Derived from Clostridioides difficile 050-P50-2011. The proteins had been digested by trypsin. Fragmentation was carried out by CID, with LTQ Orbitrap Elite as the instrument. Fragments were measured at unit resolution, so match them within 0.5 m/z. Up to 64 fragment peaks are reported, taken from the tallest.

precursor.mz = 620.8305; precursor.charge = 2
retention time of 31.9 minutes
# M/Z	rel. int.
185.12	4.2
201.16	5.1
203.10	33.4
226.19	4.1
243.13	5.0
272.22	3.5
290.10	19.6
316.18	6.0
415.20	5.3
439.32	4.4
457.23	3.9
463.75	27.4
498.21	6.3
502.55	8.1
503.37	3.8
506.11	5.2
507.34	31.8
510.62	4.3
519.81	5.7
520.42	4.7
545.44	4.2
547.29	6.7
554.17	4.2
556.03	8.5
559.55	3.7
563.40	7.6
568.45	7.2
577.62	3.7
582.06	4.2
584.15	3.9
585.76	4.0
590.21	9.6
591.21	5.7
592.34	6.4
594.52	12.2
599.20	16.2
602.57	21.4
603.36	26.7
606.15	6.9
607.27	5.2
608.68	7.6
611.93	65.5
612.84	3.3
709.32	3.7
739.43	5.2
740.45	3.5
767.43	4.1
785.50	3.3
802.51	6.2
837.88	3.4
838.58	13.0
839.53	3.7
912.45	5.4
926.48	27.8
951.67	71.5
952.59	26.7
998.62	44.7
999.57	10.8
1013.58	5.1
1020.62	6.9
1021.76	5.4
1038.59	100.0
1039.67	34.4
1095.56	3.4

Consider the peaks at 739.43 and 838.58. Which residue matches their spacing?
Subtraction gives 99.15, which matches the residue mass of valine (V) (99.07).

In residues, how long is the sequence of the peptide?
Number of residues: 12.

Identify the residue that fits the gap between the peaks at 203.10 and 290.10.
Observed 87.00, residue mass 87.03, matched to serine (S).

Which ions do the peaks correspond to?
y2 +PS = 203.10, y3 +S = 290.10, y5 +VI = 502.55, y8 +GQD = 802.51, y10 +PV = 998.62, b2 +NK = 243.13, b4 +PV = 439.32, b7 +GQD = 739.43, b8 +V = 838.58, b9 +I = 951.67, b10 +S = 1038.59, y2-H2O = 185.12, y3-H2O = 272.22, y8-NH3 = 785.50, b2-NH3 = 226.19, b10-H2O = 1020.62, precursor-H2O 2+ = 611.93, b8 isotope = 839.53, b9 isotope = 952.59, y10 isotope = 999.57, b10 isotope = 1039.67

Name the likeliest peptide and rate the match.
1. NKPVGQDVISPS (confidence 99%)

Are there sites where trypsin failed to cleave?
No, none.

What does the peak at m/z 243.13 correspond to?
The peak at m/z 243.13 is the ion b2, which here means the first 2 residues (NK), charge 1+.

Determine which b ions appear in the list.
b2, b4, b7, b8, b9 and b10.